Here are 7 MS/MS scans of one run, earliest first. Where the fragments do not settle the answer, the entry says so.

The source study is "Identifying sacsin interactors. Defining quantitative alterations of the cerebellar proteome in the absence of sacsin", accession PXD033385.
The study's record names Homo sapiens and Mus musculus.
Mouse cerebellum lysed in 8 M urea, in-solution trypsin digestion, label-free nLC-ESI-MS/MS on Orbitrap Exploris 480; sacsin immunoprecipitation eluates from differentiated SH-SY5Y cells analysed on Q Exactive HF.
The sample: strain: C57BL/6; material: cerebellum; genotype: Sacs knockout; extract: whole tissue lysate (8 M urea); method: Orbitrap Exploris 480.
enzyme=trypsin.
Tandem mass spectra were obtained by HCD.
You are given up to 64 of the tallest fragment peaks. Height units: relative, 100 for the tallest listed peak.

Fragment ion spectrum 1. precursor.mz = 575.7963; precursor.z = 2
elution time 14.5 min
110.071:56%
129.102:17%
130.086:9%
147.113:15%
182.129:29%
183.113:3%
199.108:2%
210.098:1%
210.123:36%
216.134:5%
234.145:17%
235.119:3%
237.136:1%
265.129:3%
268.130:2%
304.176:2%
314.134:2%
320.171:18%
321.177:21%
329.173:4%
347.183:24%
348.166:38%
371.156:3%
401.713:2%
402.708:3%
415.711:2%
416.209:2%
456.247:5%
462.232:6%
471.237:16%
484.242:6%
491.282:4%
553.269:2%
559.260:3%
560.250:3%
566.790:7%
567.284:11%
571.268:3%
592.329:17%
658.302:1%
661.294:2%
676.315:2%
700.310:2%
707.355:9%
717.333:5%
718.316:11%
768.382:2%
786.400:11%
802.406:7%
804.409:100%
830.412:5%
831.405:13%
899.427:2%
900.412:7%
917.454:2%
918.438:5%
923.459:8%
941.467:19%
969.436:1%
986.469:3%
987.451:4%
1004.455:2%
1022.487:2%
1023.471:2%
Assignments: -
First choice: no reliable match

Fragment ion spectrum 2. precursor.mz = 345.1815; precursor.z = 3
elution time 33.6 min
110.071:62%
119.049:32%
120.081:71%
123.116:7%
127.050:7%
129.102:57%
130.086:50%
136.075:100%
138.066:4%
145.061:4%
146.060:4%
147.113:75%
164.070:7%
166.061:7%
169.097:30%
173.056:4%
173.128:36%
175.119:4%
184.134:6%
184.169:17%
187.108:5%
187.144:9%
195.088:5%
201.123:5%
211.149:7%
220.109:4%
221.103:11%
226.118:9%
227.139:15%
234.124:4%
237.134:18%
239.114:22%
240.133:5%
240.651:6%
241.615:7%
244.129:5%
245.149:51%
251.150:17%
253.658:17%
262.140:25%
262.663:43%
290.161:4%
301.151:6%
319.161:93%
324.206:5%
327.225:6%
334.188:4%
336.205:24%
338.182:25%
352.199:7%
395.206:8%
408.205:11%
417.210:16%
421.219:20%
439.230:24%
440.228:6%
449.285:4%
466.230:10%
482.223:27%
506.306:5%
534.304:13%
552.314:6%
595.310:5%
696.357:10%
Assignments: -
First choice: unassigned

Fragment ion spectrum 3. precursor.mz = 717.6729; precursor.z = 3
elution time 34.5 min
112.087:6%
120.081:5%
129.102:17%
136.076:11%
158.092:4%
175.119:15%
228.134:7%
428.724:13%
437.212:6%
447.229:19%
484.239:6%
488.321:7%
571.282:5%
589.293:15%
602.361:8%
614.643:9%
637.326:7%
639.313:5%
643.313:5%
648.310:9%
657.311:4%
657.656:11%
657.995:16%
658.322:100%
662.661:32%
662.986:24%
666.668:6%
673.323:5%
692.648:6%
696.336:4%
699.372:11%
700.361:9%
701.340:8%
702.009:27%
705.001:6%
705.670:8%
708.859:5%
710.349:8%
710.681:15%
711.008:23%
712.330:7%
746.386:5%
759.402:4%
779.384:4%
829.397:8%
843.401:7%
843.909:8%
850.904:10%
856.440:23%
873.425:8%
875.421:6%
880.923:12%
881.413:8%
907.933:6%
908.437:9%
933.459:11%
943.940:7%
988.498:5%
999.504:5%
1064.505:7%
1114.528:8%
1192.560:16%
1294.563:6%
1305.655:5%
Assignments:
y1: 175.119
y7: 856.440
y7++: 428.724
y9: 1114.528
b7: 873.425
b7++: 437.212
b10: 1294.563
y1-NH3: 158.092
y8-H2O++: 484.239
Imm-R-NH3: 112.087
Imm-F: 120.081
Imm-Y: 136.076
First choice: SQREPQFYEEPGHLNYR via the M+1 peak, 0.85
Chemical formula: C95H136N28O30
Calculated mass: 2148.9977 Da

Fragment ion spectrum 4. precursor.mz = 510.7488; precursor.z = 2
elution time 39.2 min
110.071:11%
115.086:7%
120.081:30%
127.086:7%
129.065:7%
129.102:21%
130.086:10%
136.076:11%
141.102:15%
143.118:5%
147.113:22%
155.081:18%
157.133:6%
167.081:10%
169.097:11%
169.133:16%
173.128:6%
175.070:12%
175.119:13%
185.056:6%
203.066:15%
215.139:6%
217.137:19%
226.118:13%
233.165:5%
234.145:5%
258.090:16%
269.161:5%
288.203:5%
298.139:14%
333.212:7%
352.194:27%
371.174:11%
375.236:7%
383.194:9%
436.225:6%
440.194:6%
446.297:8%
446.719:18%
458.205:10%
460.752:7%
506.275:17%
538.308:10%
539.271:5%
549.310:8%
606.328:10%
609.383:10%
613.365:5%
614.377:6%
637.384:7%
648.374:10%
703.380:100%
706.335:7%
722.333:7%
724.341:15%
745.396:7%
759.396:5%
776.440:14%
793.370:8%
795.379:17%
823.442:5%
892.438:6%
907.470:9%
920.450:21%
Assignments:
y1: 175.119
y3: 375.236
y4: 506.275
y5: 724.341
y6: 795.379
y7: 892.438
y7++: 446.719
b2: 129.065
b3: 226.118
y5-H2O: 706.335
First choice: AGPAW(+31.99)MVTR, 0.90
Chemical formula: C44H69N13O13S
Calculated mass: 1019.4859 Da

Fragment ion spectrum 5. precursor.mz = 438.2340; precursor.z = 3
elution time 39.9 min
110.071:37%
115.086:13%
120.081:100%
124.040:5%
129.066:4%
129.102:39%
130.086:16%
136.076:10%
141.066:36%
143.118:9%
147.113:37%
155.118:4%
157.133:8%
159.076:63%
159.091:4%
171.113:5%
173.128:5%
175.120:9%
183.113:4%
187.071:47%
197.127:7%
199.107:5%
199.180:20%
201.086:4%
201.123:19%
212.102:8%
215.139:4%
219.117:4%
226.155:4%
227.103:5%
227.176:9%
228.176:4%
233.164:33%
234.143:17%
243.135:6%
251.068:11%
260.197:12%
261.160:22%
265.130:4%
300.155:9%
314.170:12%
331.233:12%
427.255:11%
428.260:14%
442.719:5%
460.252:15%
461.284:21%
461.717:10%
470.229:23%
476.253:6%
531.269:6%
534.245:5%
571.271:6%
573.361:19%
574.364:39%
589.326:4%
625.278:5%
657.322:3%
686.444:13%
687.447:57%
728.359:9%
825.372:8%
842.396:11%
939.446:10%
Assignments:
y1: 147.113
y2: 234.143
y6: 657.322
y7: 728.359
y8: 842.396
y9: 939.446
y9++: 470.229
b2: 261.160
y1-H2O: 129.102
y1-NH3: 130.086
y5-NH3: 571.271
y8-NH3: 825.372
y9-NH3++: 461.717
a2: 233.164
Imm-F: 120.081
First choice: FLIPNAS(-18.01)QPESK, 0.85
Chemical formula: C60H93N15O18
Calculated mass: 1311.6823 Da

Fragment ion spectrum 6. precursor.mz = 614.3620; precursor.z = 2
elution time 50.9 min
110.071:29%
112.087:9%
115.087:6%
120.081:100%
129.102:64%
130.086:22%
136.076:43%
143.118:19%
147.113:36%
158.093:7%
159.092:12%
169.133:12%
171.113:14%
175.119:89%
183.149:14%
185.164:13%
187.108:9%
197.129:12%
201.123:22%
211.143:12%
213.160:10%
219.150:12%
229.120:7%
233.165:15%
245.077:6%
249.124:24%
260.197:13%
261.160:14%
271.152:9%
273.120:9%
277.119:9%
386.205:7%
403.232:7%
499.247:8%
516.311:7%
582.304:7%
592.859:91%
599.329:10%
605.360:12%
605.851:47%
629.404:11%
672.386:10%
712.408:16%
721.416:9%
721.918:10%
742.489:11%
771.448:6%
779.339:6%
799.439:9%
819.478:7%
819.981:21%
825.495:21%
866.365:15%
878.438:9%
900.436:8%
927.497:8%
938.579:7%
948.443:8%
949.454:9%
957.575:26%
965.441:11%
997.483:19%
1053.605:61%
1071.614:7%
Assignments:
y1: 175.119
y3: 403.232
y4: 516.311
y5: 629.404
y6: 742.489
y8: 957.575
b2: 271.152
b5: 599.329
b6: 712.408
b7: 825.495
b8: 938.579
b9: 1053.605
y1-NH3: 158.093
y2-NH3: 273.120
y3-NH3: 386.205
b5-NH3: 582.304
prec-H2O++: 605.360
prec-NH3++: 605.851
Imm-R-NH3: 112.087
First choice: (+43.01)-ARSQLLILDR, 0.50

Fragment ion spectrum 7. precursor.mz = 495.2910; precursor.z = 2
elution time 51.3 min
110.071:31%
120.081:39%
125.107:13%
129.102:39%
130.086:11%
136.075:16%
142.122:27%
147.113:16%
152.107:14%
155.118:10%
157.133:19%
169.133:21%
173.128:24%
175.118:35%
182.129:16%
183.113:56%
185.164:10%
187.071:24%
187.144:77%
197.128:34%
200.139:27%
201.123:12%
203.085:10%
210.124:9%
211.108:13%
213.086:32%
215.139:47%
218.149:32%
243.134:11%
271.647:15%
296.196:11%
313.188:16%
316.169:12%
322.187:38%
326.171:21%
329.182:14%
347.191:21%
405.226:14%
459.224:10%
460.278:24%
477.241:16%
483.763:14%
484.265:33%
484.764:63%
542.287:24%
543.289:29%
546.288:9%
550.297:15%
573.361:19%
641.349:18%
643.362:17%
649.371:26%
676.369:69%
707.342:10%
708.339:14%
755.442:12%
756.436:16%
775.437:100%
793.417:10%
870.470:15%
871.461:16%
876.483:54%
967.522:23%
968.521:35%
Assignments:
y1: 147.113
y2: 218.149
y3: 347.191
y4: 460.278
y5: 573.361
y6: 676.369
y7: 775.437
y8: 876.483
b2: 215.139
y1-H2O: 129.102
y1-NH3: 130.086
y2-H2O: 200.139
y2-NH3: 201.123
y3-H2O: 329.182
b2-H2O: 197.128
b3-H2O: 296.196
a2: 187.144
VCI internal: 316.169
CILE internal: 459.224
First choice: LTVCILEAK, 0.90
Chemical formula: C44H80N10O13S
Calculated mass: 988.5627 Da